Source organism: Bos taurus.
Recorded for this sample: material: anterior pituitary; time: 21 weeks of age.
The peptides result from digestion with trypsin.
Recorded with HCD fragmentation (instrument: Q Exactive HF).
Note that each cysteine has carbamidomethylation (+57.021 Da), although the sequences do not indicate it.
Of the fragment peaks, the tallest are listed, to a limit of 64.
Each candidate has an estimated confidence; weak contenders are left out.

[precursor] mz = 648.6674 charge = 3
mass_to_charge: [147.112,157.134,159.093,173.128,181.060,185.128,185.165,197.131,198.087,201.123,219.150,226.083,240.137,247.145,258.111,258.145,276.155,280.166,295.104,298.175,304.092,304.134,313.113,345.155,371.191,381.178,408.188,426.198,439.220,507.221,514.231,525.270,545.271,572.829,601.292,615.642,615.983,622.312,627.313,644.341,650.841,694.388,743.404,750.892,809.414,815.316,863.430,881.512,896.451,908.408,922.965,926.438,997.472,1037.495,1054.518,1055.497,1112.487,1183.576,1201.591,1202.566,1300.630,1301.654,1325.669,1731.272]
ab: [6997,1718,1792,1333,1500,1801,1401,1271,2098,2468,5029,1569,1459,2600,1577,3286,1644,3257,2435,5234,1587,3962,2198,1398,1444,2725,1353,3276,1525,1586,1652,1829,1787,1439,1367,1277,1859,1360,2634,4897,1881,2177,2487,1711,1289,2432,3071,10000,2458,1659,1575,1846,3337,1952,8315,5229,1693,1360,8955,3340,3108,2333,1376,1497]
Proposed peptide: VFT[Dehydrated]NSLVFGTSDRVYEK, likely or VFTNS[Dehydrated]LVFGTSDRVYEK, long shot
Precursor neutral mass: 1942.980 Da
Peaks accounted for (best match):
mz,ion
147.112,y1
276.155,y2
439.220,y3
694.388,y5
809.414,y6
896.451,y7
1054.518,y9
1201.591,y10
601.292,y10++
1300.630,y11
650.841,y11++
750.892,y13++
922.965,y16++
615.642,y16+++
247.145,b2
644.341,b6
743.404,b7
258.145,y2-H2O
1037.495,y9-NH3
1183.576,y10-H2O
514.231,b5-NH3
627.313,b6-NH3
219.150,a2
173.128,internal SL-CO
198.087,internal T[Dehydrated]N
201.123,internal SL
345.155,internal FT[Dehydrated]N